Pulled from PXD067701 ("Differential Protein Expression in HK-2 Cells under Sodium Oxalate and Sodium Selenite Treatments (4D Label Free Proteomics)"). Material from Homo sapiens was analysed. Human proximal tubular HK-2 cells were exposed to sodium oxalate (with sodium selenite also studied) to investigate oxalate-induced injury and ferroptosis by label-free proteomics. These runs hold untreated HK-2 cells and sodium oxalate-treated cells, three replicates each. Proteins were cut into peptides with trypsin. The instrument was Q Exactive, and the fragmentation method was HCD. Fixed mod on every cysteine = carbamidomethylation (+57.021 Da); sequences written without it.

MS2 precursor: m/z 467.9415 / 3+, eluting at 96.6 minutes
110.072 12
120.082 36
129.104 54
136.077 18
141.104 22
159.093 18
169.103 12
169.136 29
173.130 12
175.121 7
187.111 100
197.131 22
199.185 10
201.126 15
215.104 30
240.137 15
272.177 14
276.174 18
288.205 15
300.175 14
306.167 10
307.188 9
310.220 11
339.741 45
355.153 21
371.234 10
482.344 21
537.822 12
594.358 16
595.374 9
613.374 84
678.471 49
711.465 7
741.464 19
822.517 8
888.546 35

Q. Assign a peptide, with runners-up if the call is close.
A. DVLWFKPVELR (confidence 99%)

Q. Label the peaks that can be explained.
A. 187.111 = a2, 613.374 = y5, 120.082 = immonium F, 888.546 = y7, 215.104 = b2, 169.136 = int(PV-28), 197.131 = int(PV), 741.464 = y6, 276.174 = int(FK), 159.093 = immonium W, 594.358 = y9^2, 288.205 = y2, 300.175 = int(LW), 272.177 = int(LW-28), 537.822 = y8^2, 371.234 = y6^2, 307.188 = y5^2, 175.121 = y1